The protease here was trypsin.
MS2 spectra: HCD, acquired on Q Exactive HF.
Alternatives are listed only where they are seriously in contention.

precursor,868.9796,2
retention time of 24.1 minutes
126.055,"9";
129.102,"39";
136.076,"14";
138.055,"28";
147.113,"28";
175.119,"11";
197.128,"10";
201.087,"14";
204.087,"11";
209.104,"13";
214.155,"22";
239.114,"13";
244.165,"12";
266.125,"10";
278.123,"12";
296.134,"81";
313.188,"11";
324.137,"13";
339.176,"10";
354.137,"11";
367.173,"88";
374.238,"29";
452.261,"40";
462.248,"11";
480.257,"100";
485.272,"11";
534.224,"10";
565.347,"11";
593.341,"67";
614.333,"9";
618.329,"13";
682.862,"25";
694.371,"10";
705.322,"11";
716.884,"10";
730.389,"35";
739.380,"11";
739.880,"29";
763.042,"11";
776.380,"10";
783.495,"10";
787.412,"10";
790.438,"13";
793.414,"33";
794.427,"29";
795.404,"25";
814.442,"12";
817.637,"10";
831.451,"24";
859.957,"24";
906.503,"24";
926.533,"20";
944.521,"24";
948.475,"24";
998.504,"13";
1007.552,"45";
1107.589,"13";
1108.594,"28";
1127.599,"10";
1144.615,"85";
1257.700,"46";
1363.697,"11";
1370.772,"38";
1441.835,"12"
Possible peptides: {"TGHALLHTLYQQNLK": "99%"}
Modifications: none | Molecular formula: C78H125N23O22 | Explained intensity: 71% | Backbone bonds with an ion: 12 of 14 | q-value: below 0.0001
Peak assignments: y1-H2O = 129.102, Y immonium = 136.076, y1 = 147.113, internal-HA = 209.104, internal-HT = 239.114, internal-GHA = 266.125, b3-H2O = 278.123, b3 = 296.134, a4 = 339.176, b4 = 367.173, y3 = 374.238, a5 = 452.261, b5-H2O = 462.248, b5 = 480.257, y4-NH3 = 485.272, a6 = 565.347, b6 = 593.341, b11 2+ = 618.329, b7 = 730.389, b13 2+ = 739.380, y6-NH3 = 776.380, b14-NH3 2+ = 787.412, y6 = 793.414, b8 = 831.451, prec-H2O 2+ = 859.957, y7 = 906.503, b9-H2O = 926.533, b9 = 944.521, y8 = 1007.552, b10 = 1107.589, y9-NH3 = 1127.599, y9 = 1144.615, y10 = 1257.700, b12 = 1363.697, y11 = 1370.772, y12 = 1441.835